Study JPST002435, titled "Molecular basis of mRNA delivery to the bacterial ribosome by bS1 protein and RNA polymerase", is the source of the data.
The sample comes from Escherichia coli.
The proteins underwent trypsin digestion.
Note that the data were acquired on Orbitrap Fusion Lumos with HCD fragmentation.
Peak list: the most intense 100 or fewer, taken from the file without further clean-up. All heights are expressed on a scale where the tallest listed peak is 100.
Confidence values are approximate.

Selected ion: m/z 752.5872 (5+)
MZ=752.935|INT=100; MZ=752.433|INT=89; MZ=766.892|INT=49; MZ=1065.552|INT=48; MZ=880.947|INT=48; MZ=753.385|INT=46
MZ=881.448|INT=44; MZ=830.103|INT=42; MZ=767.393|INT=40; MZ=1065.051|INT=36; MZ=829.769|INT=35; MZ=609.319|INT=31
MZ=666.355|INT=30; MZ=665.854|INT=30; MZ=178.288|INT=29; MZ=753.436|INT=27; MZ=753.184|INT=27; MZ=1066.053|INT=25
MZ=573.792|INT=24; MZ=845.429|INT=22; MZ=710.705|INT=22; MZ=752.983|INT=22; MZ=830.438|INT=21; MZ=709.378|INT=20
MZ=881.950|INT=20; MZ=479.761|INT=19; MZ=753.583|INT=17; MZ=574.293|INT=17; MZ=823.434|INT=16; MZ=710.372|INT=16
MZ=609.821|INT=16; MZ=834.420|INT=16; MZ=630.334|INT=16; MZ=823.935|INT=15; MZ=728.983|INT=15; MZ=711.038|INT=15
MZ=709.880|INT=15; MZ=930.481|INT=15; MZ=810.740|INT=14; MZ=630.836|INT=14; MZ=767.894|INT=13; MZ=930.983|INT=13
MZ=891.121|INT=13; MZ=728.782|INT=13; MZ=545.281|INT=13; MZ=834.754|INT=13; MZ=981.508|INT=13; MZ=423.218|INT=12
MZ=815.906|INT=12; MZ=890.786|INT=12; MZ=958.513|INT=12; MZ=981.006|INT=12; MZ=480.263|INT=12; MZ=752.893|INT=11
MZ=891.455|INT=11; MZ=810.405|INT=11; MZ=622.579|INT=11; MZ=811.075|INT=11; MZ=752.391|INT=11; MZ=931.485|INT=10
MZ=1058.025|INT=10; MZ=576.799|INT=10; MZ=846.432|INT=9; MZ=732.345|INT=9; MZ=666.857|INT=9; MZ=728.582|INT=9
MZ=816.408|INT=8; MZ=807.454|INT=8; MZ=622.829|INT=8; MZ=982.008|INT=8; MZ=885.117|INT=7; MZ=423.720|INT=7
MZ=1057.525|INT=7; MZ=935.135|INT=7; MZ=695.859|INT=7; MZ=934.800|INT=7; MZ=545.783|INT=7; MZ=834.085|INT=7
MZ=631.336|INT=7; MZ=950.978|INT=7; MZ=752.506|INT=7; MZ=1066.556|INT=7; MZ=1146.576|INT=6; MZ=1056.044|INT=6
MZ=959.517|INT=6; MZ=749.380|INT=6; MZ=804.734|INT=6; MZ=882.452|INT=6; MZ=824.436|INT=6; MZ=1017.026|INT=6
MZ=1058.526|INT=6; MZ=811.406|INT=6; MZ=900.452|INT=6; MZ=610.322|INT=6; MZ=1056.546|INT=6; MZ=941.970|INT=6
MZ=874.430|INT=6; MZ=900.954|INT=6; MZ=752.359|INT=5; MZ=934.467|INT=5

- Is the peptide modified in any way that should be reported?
  No, nothing to report.

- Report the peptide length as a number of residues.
  35 residues in total.

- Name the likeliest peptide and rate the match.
  1) GHHTDIAIIMGLAGNEPATVDIDSIPGFIRDVEER | very high

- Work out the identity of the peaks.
  766.892 → y13²⁺
1065.552 → y19²⁺+i
880.947 → y15²⁺
881.448 → y15²⁺+i
767.393 → y13²⁺+i
1065.051 → y19²⁺
609.319 → y10²⁺
666.355 → b13²⁺+i
665.854 → b13²⁺
1066.053 → y19²⁺+2i
573.792 → b11²⁺
845.429 → b8
710.705 → y19³⁺+i
709.378 → y12²⁺
881.950 → y15²⁺+2i
479.761 → b9²⁺
574.293 → b11²⁺+i
823.434 → y14²⁺
710.372 → y19³⁺
609.821 → y10²⁺+i
834.420 → y23³⁺+i
630.334 → b12²⁺
823.935 → y14²⁺+i
711.038 → y19³⁺+2i
709.880 → y12²⁺+i
930.481 → y16²⁺
810.740 → b24³⁺+i
630.836 → b12²⁺+i
767.894 → y13²⁺+2i
930.983 → y16²⁺+i
891.121 → y25³⁺+i
545.281 → b10²⁺
834.754 → y23³⁺+2i
981.508 → y17²⁺+i
423.218 → b8²⁺
815.906 → b16²⁺
890.786 → y25³⁺
958.513 → b9
981.006 → y17²⁺
480.263 → b9²⁺+i
891.455 → y25³⁺+2i
810.405 → b24³⁺
811.075 → b24³⁺+2i
931.485 → y16²⁺+2i
1058.025 → b21²⁺+i
846.432 → b8+i
732.345 → b7
666.857 → b13²⁺+2i
816.408 → b16²⁺+i
982.008 → y17²⁺+2i
423.720 → b8²⁺+i
1057.525 → b21²⁺
935.135 → y26³⁺+2i
934.800 → y26³⁺+i
545.783 → b10²⁺+i
834.085 → y23³⁺
631.336 → b12²⁺+2i
1066.556 → y19²⁺+3i
1146.576 → b11
1056.044 → y19-H2O²⁺
959.517 → b9+i
882.452 → y15²⁺+3i
824.436 → y14²⁺+2i
1058.526 → b21²⁺+2i
811.406 → b24³⁺+3i
610.322 → y10²⁺+2i
1056.546 → y19-H2O²⁺+i
941.970 → b19-NH3²⁺
934.467 → y26³⁺

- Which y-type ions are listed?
  y10, y12, y13, y14, y15, y16, y17, y19, y23, y25 and y26.

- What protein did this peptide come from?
  L-serine dehydratase 1 (sdaA, P16095), residues 59 to 93.